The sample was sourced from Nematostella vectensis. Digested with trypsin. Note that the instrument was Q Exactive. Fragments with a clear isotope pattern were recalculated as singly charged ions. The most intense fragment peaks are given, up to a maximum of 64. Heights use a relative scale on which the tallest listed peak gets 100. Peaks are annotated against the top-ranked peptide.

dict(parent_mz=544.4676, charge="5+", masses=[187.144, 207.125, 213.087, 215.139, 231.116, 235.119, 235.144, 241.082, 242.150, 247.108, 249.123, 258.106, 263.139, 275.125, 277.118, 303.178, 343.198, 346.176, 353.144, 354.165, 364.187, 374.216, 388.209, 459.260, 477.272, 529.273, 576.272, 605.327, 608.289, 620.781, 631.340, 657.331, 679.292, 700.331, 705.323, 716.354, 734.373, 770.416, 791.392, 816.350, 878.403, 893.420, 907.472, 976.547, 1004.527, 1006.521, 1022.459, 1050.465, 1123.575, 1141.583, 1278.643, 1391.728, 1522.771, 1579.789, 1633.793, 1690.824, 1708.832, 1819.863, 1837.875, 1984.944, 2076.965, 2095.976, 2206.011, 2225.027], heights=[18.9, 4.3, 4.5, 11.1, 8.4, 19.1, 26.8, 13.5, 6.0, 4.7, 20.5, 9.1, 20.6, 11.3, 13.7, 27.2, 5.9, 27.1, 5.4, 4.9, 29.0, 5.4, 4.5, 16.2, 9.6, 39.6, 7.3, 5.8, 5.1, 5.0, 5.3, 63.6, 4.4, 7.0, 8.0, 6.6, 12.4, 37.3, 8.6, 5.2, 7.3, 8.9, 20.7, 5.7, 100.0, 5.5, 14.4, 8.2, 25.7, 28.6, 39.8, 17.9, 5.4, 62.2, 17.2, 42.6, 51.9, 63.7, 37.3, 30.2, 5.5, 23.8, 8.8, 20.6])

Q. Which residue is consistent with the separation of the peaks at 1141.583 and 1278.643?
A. Delta = 137.060; match: histidine (H) (residue mass 137.059).

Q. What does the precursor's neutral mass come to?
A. 2717.302 Da; that is (m/z − 1.00728) times 5.

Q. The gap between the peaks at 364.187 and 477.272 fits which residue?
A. The step is 113.085; leucine or isoleucine (L/I) has residue mass 113.084 and matches it.

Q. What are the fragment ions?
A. y9 = 1004.527; y16-H2O = 1819.863; y6 = 657.331; y14 = 1579.789; y15 = 1708.832; y15-H2O = 1690.824; y11 = 1278.643; y4 = 529.273; y16 = 1837.875; y7 = 770.416; y17 = 1984.944; b3 = 364.187; y10 = 1141.583; y2 = 303.178; b3-H2O = 346.176; a2 = 235.144; y10-H2O = 1123.575; y18-H2O = 2095.976; y8 = 907.472; b2 = 263.139; y19-NH3 = 2225.027; internal-EF-CO = 249.123; internal-HP = 235.119; internal-TL-CO = 187.144; y12 = 1391.728; b4-H2O = 459.260; internal-EF = 277.118; b6 = 734.373; internal-HH = 275.125; internal-TL = 215.139; b4 = 477.272; internal-QE = 258.106; b6-H2O = 716.354; internal-LQ = 242.150; internal-TLQ = 343.198; b5 = 605.327; y13 = 1522.771; internal-IHH = 388.209; internal-HP-CO = 207.125

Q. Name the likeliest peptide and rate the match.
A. VYTLQEFEEGMIHHPHLGAPEQR
How sure: 0.99
Lower-ranked matches: none close

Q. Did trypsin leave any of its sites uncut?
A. None present.

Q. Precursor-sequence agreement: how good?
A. The computed m/z is 544.4677; the error is therefore -0.1 ppm.

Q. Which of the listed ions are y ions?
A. y2, y4, y6, y7, y8, y9, y10, y11, y12, y13, y14, y15, y16 and y17.